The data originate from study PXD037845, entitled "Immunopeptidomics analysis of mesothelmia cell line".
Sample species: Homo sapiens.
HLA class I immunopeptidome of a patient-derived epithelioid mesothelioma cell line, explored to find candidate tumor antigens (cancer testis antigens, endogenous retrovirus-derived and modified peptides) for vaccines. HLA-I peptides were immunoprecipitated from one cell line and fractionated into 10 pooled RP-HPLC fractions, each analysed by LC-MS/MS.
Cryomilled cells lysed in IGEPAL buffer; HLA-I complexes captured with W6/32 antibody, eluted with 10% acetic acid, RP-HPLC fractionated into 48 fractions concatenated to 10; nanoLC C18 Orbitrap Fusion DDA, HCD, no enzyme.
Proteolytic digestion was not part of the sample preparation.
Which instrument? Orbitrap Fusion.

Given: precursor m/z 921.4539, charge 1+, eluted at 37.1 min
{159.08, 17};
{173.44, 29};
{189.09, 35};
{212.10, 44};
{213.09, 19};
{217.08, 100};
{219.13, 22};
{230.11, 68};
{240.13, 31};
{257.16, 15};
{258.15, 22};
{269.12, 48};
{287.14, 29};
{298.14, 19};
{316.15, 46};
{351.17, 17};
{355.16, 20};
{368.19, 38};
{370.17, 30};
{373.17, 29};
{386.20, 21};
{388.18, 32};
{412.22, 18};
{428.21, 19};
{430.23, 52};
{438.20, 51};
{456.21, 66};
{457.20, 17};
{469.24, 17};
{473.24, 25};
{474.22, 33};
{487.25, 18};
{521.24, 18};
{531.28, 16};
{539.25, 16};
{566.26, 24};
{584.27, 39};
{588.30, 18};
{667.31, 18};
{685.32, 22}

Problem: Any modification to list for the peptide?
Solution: No, there is none to report.

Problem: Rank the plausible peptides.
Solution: SEVGTQTSI
Confidence: 99%
Close rivals: none in contention

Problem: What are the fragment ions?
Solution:
internal-GT	159.08
a2	189.09
internal-TQ-H2O	212.10
b2	217.08
y2	219.13
internal-TQ	230.11
internal-VGT-H2O	240.13
internal-VGT	258.15
internal-GTQ-H2O	269.12
internal-GTQ	287.14
b3	316.15
b4-H2O	355.16
b4	373.17
internal-VGTQ	386.20
internal-GTQT	388.18
y4-H2O	430.23
b5-H2O	456.21
b5	474.22
y5-H2O	531.28
b6-H2O	584.27
y6-H2O	588.30
b7-H2O	685.32

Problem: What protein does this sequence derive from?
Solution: Protein FAM83D (FAM83D, Q9H4H8), residues 405 to 413.

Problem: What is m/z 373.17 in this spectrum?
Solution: m/z 373.17: b4, the first 4 residues (SEVG), charge 1+.

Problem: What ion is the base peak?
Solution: m/z 217.08 corresponds to b2, i.e. the first 2 residues (SE), charge 1+.

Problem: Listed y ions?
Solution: y2.